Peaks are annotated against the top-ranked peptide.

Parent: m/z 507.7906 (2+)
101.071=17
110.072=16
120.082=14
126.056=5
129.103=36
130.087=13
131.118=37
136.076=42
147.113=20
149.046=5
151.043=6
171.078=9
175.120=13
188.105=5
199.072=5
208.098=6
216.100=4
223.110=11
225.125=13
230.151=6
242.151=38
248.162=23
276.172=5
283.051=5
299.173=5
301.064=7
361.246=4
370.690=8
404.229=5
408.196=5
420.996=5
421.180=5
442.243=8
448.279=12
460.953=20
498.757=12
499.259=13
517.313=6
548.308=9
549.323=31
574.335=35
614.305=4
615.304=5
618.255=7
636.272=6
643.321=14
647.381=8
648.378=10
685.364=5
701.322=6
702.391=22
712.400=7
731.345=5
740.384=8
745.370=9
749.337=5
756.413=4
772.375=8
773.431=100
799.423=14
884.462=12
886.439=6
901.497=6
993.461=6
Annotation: 175.120 [y1], 276.172 [y2], 404.229 [y3], 517.313 [y4], 574.335 [y5], 702.391 [y6], 773.431 [y7], 901.497 [y8], 242.151 [b2], 685.364 [y6-NH3], 756.413 [y7-NH3], 884.462 [y8-NH3], 442.243 [y8-H2O++], 225.125 [b2-NH3], 299.173 [internal QGL], 101.071 [Imm-Q]
Suggested sequence: LQAQGLQTR (prob. 99%)
Modified residues: none
Elemental formula: C42H75N15O14
Monoisotopic mass: 1013.5618 Da
Intensity explained: 36%
Backbone bonds with an ion: 8 of 8
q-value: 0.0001
Organism: Saccharomyces cerevisiae
Precursor neutral mass: 1013.567 Da
Order not shown by the fragments: none

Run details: Sample from Saccharomyces cerevisiae. Sample conditions: material: mitochondria; genotype: fmp40 deletion; method: Orbitrap Exploris 480, DDA positive mode. For digestion, trypsin was used. Dissociation method: HCD.